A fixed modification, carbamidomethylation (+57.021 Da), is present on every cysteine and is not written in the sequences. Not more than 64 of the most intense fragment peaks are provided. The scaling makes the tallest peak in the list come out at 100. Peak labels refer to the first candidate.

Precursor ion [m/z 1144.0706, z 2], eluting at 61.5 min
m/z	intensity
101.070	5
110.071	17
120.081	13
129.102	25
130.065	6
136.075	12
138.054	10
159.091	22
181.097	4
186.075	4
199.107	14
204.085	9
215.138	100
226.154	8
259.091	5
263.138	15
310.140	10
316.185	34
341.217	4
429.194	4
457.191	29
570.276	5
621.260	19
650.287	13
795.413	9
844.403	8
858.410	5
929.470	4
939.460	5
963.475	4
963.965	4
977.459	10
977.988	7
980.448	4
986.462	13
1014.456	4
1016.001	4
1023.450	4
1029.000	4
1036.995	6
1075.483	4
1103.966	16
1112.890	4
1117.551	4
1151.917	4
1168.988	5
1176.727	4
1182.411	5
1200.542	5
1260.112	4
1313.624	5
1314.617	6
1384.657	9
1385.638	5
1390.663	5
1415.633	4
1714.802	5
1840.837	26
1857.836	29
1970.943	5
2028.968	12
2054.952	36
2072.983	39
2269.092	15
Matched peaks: 159.09 immonium W, 181.10 b2-H2O, 199.11 b2, 215.14 y2, 226.15 internal PK, 259.09 internal EE, 310.14 b3-H2O, 316.19 y3, 429.19 a4, 457.19 b4, 795.41 b7, 939.46 b9, 977.46 b19-H2O++, 986.46 b19++, 1037.00 b20++, 1200.54 b11, 1313.62 b12, 1314.62 b12 13C, 1384.66 b13, 1714.80 b16, 1840.84 b18-H2O, 2054.95 b20-H2O, 2072.98 b20
Call: PTEEPKLGSTCLASGWGSITPV
How sure: probable, 90%
Elemental formula: C100H159N25O34S; Calculated mass: 2286.1202 Da; Precursor error: +2.8 ppm; Explained intensity: 55%; Bonds covered: 10 of 21; Measured neutral mass: 2286.127 Da; Order not shown by the fragments: P1-T2, P5-L7, G8-S9, T10-C11, S14-W16, G17-I19, P21-V22

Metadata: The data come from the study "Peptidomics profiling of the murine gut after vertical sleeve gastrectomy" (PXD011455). Organism(s): Mus musculus. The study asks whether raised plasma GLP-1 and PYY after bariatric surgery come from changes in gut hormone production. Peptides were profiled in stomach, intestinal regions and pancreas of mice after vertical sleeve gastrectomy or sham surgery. Recorded for this sample: extract: 80% acetonitrile supernatant, HLB solid phase extraction, reduced and alkylated peptides. The peptides were measured without protease digestion. Source instrument: Q Exactive.